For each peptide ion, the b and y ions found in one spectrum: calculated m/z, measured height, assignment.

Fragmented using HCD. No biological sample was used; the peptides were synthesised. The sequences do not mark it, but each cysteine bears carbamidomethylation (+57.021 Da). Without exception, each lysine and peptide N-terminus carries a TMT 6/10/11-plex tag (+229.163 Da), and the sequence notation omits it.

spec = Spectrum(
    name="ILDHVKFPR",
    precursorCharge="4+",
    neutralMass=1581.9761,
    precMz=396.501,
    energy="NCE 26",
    peaks=[(175.119,3.0,"y1"),(272.172,5.0,"y2"),(338.213,40.0,"y6+++"),(343.254,9.0,"b1"),(354.716,45.0,"b4++"),(376.556,2.0,"y7+++"),(388.753,100.0,"y4++"),(388.922,17.0,"b6+++"),(404.250,6.0,"b5++"),(414.250,2.0,"y8+++"),(419.240,8.0,"y3"),(437.944,5.0,"b7+++"),(438.287,88.0,"y5++"),(456.338,7.0,"b2"),(470.295,1.0,"b8+++"),(506.816,12.0,"y6++"),(564.330,4.0,"y7++"),(571.365,37.0,"b3"),(620.872,2.0,"y8++"),(708.424,5.0,"b4")]
)

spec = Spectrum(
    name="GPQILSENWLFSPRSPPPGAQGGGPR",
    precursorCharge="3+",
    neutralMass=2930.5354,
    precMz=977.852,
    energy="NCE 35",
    peaks=[(175.119,7.8,"y1"),(272.172,5.6,"y2"),(287.192,33.3,"b1"),(329.193,2.2,"y3"),(384.244,2.2,"b2"),(386.215,3.3,"y4"),(398.707,2.2,"y9++"),(443.236,5.6,"y5"),(447.233,8.9,"y10++"),(495.759,14.4,"y11++"),(512.303,27.8,"b3"),(539.275,2.2,"y12++"),(571.295,2.2,"y6"),(617.326,1.1,"y13++"),(625.387,37.8,"b4"),(642.332,3.3,"y7"),(665.852,18.9,"y14++"),(699.353,2.2,"y8"),(709.368,10.0,"y15++"),(738.471,32.2,"b5"),(782.903,7.8,"y16++"),(796.406,14.4,"y9"),(825.503,11.1,"b6"),(839.445,6.7,"y17++"),(893.459,22.2,"y10"),(928.007,24.4,"b14++"),(932.484,10.0,"y18++"),(954.546,23.3,"b7"),(971.523,26.7,"b15++"),(989.506,34.4,"y19++"),(990.512,100.0,"y11"),(1020.049,2.2,"b16++"),(1054.027,8.9,"y20++"),(1068.589,48.9,"b8"),(1077.544,34.4,"y12"),(1097.543,35.5,"y21++"),(1145.613,8.9,"b19++"),(1154.085,57.8,"y22++"),(1181.131,8.9,"b20++"),(1210.627,28.9,"y23++"),(1245.161,12.2,"b21++"),(1254.668,20.0,"b9"),(1273.671,7.8,"b22++"),(1274.656,7.8,"y24++"),(1302.182,11.1,"b23++"),(1323.183,42.2,"y25++"),(1330.698,13.3,"y14"),(1367.752,16.7,"b10"),(1379.219,20.0,"b25++"),(1417.729,2.2,"y15"),(1514.820,8.9,"b11"),(1601.853,7.8,"b12")]
)

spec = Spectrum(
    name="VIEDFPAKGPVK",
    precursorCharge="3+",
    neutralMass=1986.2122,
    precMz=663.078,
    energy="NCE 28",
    peaks=[(329.239,18.0,"b1"),(376.276,8.0,"y1"),(442.323,7.0,"b2"),(493.842,8.0,"y5++"),(529.360,1.0,"y6++"),(571.365,6.0,"b3"),(572.397,7.0,"y3"),(577.887,22.0,"y7++"),(629.418,19.0,"y4"),(651.421,100.0,"y8++"),(679.908,29.0,"b8++"),(686.392,48.0,"b4"),(708.419,11.0,"b9++"),(708.934,16.0,"y9++"),(773.456,8.0,"y10++"),(806.479,5.0,"b11++"),(829.998,19.0,"y11++"),(833.461,7.0,"b5"),(1057.713,1.0,"y6")]
)

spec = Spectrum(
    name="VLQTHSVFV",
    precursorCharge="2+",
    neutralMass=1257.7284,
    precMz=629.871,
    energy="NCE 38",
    peaks=[(265.155,12.0,"y2"),(329.239,6.7,"b1"),(404.748,58.6,"b5++"),(442.323,9.3,"b2"),(448.264,100.0,"b6++"),(497.798,9.3,"b7++"),(570.381,21.3,"b3"),(571.332,1.3,"b8++"),(671.429,36.0,"b4"),(808.488,4.0,"b5"),(895.520,1.3,"b6")]
)